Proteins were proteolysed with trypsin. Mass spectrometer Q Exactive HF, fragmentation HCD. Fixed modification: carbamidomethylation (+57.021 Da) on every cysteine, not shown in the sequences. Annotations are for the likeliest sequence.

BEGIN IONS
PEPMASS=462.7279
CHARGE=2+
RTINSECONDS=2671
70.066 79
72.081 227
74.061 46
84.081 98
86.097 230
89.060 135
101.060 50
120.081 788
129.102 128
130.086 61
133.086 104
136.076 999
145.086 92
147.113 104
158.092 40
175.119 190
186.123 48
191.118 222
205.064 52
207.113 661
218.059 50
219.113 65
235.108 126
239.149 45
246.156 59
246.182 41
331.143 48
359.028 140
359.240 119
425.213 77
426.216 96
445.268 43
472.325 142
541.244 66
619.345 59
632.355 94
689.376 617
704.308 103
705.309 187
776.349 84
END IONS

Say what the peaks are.
- y1, 147.113
- y2, 246.182
- y5, 619.345
- b2, 205.064
- y1-H2O, 129.102
- y1-NH3, 130.086
- imm(P), 70.066
- imm(V), 72.081
- imm(T), 74.061
- imm(K-NH3), 84.081
- imm(F), 120.081

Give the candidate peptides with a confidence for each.
1) M[Oxidation]GTPFEVK (confidence 99%)
Further peaks fit a co-eluting peptide: AYGCIIAR [z=2] - y1 175.119, b2 235.108, y2 246.156, y3 359.240, y4 472.325, y5 632.355, y6 689.376